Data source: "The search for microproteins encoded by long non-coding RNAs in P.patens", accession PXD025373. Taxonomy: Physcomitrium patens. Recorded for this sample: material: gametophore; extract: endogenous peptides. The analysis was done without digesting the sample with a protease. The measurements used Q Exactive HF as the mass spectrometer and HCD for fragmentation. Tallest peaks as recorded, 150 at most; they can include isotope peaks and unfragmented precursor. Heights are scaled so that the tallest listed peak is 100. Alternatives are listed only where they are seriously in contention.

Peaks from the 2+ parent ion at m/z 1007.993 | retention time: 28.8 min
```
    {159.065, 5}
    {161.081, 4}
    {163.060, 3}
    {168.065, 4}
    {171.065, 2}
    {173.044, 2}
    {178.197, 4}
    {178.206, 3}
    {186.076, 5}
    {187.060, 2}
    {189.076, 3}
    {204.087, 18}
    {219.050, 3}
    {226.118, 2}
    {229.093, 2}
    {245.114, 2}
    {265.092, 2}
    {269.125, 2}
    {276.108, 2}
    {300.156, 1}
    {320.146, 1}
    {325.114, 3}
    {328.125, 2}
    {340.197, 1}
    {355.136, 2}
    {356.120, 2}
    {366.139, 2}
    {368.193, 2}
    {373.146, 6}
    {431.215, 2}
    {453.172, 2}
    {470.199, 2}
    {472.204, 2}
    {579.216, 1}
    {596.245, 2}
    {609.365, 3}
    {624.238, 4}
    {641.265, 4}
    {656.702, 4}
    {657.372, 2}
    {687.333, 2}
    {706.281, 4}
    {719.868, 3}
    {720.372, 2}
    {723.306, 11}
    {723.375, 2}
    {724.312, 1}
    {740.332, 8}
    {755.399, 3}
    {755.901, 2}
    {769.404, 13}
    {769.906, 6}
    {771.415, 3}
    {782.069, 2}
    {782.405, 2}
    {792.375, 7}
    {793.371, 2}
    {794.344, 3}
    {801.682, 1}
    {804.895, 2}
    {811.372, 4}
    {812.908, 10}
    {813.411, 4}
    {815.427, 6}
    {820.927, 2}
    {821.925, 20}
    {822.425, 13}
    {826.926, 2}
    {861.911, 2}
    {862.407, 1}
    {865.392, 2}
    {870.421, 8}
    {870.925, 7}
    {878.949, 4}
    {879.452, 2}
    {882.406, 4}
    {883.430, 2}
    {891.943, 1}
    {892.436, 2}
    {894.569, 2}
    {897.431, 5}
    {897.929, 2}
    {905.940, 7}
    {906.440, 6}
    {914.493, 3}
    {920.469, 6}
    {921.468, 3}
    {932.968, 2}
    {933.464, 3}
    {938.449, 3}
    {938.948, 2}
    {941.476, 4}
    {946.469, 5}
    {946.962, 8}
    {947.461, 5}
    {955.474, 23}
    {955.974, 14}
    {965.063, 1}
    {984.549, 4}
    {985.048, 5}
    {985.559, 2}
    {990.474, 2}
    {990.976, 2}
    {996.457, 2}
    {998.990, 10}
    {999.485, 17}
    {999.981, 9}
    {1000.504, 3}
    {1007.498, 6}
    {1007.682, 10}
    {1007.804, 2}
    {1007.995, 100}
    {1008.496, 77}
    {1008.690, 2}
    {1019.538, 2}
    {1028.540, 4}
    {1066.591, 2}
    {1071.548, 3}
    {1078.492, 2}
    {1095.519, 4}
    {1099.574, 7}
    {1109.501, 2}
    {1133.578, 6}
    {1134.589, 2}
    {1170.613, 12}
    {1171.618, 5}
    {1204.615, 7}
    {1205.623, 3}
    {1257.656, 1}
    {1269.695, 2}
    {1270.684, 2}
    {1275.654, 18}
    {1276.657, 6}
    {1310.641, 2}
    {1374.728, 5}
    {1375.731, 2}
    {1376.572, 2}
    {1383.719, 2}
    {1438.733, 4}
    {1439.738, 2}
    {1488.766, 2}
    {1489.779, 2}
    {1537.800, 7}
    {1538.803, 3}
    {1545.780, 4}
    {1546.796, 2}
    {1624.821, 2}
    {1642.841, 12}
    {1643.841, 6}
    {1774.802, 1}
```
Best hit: GSNNPGNVAANVKSKADDAVS (0.99)
PTMs: none
Molecular formula: C81H135N27O33
Calculated monoisotopic mass: 2013.9716 Da
Protein: Uncharacterized protein (LOC112272658, A0A2K1IX92)
Position in protein: 233-253
Labelled peaks:
  792.38 y8
  920.47 y9
  1019.54 y10
  1133.58 y11
  1204.62 y12
  1275.65 y13
  1374.73 y14
  1488.77 y15
  1545.78 y16
  1642.84 y17
  821.93 y17 2+
  878.95 y18 2+
  373.15 b4
  470.20 b5
  641.27 b7
  740.33 b8
  811.37 b9
  882.41 b10
  996.46 b11
  1095.52 b12
  1310.64 b14
  1438.73 b15
  719.87 b15 2+
  755.40 b16 2+
  1624.82 b17
  812.91 b17 2+
  870.42 b18 2+
  905.94 b19 2+
  955.47 b20 2+
  687.33 y7-H2O
  1257.66 y13-H2O
  355.14 b4-H2O
  356.12 b4-NH3
  453.17 b5-NH3
  624.24 b7-NH3
  723.31 b8-NH3
  794.34 b9-NH3
  1078.49 b12-NH3
  861.91 b18-NH3 2+
  897.43 b19-NH3 2+
  946.47 b20-H2O 2+
  946.96 b20-NH3 2+
  998.99 precursor-H2O 2+
  999.49 precursor-NH3 2+
  1008.00 precursor 2+
  229.09 internal NN
  269.13 internal NPG
  368.19 internal PGNV
  720.37 b15 2+ iso1
  724.31 b8-NH3 iso1
  755.90 b16 2+ iso1
  793.37 y8 iso1
  813.41 b17 2+ iso1
  822.43 y17 2+ iso1
  862.41 b18-NH3 2+ iso1
  870.93 b18 2+ iso1
  879.45 y18 2+ iso1
  897.93 b19-NH3 2+ iso1
  906.44 b19 2+ iso1
  921.47 y9 iso1
  947.46 b20-NH3 2+ iso1
  955.97 b20 2+ iso1
  999.98 precursor-NH3 2+ iso1
  1008.50 precursor 2+ iso1
  1134.59 y11 iso1
  1205.62 y12 iso1
  1276.66 y13 iso1
  1375.73 y14 iso1
  1439.74 b15 iso1
  1489.78 y15 iso1
  1546.80 y16 iso1
  1643.84 y17 iso1